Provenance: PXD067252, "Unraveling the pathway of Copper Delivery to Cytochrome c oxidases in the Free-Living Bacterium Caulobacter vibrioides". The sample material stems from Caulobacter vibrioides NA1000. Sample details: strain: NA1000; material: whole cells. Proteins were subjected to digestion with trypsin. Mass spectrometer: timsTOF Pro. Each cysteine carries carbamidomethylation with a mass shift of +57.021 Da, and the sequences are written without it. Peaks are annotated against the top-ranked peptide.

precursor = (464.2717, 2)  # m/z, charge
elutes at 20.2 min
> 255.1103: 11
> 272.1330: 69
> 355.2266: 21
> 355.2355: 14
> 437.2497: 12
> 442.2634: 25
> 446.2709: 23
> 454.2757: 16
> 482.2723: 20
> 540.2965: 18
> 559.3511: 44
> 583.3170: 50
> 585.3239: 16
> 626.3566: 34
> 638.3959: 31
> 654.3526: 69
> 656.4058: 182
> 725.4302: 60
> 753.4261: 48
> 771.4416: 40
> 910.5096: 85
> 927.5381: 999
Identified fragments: y4 at 446.27, y5 +L at 559.35, y6 +P at 656.41, y7 +D at 771.44, b2 +RD at 272.13, b4 +PL at 482.27, b5 +T at 583.32, b6 +A at 654.35, b7 +V at 753.43, y6-H2O at 638.40, b2-NH3 at 255.11, a4 at 454.28, a6 at 626.36, a7 at 725.43, precursor at 927.54
Best candidate: RDPLTAVR (prob. 99%)
Chemical formula: C39H70N14O12
Backbone bonds with an ion: 7 of 7
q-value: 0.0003
Taxon: Caulobacter vibrioides
Order not fixed by the main ion series: none